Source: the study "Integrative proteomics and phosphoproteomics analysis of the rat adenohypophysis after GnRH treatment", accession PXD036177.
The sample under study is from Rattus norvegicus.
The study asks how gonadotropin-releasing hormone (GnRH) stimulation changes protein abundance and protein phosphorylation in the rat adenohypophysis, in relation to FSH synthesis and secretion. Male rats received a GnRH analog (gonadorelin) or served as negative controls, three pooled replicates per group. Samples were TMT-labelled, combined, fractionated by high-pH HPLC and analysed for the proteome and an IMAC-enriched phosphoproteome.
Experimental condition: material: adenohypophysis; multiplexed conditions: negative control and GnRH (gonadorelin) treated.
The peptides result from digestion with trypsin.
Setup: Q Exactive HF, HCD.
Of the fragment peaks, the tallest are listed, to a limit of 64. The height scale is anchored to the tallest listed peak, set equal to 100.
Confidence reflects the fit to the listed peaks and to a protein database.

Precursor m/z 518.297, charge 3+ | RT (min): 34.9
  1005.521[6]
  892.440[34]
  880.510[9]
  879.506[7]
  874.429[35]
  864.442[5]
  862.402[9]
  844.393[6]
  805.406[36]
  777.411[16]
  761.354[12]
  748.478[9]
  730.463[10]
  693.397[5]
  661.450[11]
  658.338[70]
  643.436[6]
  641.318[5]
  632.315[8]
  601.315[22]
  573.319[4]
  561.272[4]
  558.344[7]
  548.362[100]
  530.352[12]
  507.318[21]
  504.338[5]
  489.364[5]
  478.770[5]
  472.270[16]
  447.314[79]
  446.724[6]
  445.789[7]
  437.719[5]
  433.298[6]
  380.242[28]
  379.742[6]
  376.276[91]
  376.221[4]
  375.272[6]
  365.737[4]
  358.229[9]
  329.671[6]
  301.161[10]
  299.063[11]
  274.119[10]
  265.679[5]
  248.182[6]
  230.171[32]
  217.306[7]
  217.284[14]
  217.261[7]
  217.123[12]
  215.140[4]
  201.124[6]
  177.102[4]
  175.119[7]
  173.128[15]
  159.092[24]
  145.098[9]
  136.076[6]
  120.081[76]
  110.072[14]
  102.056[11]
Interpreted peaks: 376.28 y1+, 447.31 y2+, 548.36 y3+, 661.45 y4+, 748.48 y5+, 358.23 b1+, 472.27 b2+, 601.32 b3+, 658.34 b4+, 805.41 b5+, 892.44 b6+, 1005.52 b7+, 530.35 y3-H2O+, 265.68 y3-H2O++, 643.44 y4-H2O+, 730.46 y5-H2O+, 365.74 y5-H2O++, 874.43 b6-H2O+, 573.32 a3+, 777.41 a5+, 864.44 a6+, 173.13 int(SL-CO), 201.12 int(SL), 215.14 int(LT), 102.06 E immonium, 120.08 F immonium, 230.17 tag ion
Peptide call: (tmt)-QNEGFSLTAK(tmt) - very high
Modifications: a TMT 6/10/11-plex tag on the N-terminus and a TMT 6/10/11-plex tag on K10
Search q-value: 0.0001
Protein match: Complement C3 (C3, P01026)
Location: 1326-1335
Species: Rattus norvegicus